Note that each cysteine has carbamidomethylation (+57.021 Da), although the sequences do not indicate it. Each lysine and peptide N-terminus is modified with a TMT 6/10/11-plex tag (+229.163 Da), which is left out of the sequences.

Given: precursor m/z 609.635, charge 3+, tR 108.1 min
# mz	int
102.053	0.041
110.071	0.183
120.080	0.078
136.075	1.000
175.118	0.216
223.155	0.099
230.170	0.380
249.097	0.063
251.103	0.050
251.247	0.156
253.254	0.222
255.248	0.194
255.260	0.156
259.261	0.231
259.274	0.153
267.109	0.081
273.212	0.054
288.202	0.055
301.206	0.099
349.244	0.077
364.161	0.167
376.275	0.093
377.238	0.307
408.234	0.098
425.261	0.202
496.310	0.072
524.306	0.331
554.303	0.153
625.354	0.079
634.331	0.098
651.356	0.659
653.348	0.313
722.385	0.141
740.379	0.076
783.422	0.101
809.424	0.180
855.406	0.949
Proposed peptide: FFESDYSAPEHIR
Probability correct: 99%
Other candidates: -
Modified residues: only the fixed ones; Formula: C81[13C]4H120N19[15N]O25; Matched intensity: 78%; Cleavages seen: 11 of 12; From protein: Nuclear pore complex protein Nup210 (MGAL_10B008439, A0A8B6F7I0); Measured neutral mass: 1825.883 Da; Residues whose order the peaks leave open: S7-A8
Annotated peaks:
- y1, 175.12
- y2, 288.20
- y3, 425.26
- y4, 554.30
- y5, 651.36
- y7, 809.42
- b1, 377.24
- b2, 524.31
- b3, 653.35
- b4, 740.38
- b5, 855.41
- y3-NH3, 408.23
- y5-NH3, 634.33
- a1, 349.24
- a2, 496.31
- a3, 625.35
- int(EH-H2O), 249.10
- int(YS), 251.10
- int(EH), 267.11
- int(PEH), 364.16
- imm(E), 102.05
- imm(H), 110.07
- imm(F), 120.08
- imm(Y), 136.08
- tag ion, 230.17

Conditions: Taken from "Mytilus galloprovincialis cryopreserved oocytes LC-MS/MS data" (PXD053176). Sampled organism(s): Mytilus galloprovincialis. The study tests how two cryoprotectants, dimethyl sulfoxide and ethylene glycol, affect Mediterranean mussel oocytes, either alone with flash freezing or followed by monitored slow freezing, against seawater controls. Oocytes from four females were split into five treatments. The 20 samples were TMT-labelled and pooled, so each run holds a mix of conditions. Recorded for this sample: material: oocytes; multiplexed conditions: seawater control, DMSO 1.5 M, ethylene glycol 1.5 M, each cryoprotectant with flash freezing or monitored slow freezing; fraction: 3. Protein digestion was performed with trypsin. Acquired on LTQ Orbitrap Elite.